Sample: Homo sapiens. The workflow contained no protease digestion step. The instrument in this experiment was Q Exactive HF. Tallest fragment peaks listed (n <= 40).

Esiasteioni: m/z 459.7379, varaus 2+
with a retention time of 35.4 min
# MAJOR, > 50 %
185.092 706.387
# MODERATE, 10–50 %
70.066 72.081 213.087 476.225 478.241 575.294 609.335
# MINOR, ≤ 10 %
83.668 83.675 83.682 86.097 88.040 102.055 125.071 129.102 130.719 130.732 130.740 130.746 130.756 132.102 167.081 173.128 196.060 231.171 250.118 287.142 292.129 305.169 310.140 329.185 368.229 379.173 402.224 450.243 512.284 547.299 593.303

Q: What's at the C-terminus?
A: Leucine or isoleucine (L/I).

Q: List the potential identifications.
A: DPPPGSHVI
How sure: 99%

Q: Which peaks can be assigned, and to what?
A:
m/z 70.066: P immonium
m/z 72.081: V immonium
m/z 86.097: L/I immonium
m/z 88.040: a1
m/z 132.102: y1
m/z 185.092: a2
m/z 213.087: b2
m/z 231.171: y2
m/z 292.129: b3-H2O
m/z 305.169: y6++
m/z 310.140: b3
m/z 368.229: y3
m/z 379.173: int PGSH
m/z 402.224: y8++
m/z 476.225: int PPGSH
m/z 478.241: int PGSHV
m/z 512.284: y5
m/z 575.294: int PPGSHV
m/z 609.335: y6
m/z 706.387: y7

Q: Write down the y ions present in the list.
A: y1, y2, y3, y5, y6, y7 and y8.